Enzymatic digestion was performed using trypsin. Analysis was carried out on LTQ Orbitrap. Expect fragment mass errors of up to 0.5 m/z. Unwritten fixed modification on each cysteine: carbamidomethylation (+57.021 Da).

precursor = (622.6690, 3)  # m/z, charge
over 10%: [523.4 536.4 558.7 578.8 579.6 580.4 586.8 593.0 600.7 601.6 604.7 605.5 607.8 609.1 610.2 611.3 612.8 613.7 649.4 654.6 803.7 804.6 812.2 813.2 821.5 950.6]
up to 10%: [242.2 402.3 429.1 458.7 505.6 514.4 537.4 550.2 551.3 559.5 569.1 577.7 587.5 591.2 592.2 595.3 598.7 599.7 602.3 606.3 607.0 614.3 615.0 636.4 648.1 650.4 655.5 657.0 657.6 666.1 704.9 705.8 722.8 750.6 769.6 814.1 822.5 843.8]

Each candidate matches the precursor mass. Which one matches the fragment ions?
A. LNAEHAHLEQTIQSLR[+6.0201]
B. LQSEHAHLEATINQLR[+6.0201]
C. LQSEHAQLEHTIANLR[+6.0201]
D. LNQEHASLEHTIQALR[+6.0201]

Answer: B
Ion matches (b and y): 2 for A, 21 for B, 13 for C and 4 for D.

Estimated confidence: confident, 99%
Assigned peaks: 813.2 (y14++) | 536.4 (y4) | 523.4 (b9++ or y9-H2O++) | 821.5 (y7) | 558.7 (b10++) | 649.4 (y5) | 950.6 (y8) | 750.6 (y6) | 458.7 (b8++) | 595.3 (b5) | 769.6 (y13++) | 537.4 (y4 M+1) | 704.9 (y12++) | 822.5 (y7 M+1) | 242.2 (b2) | 650.4 (y5 M+1) | 636.4 (y11++)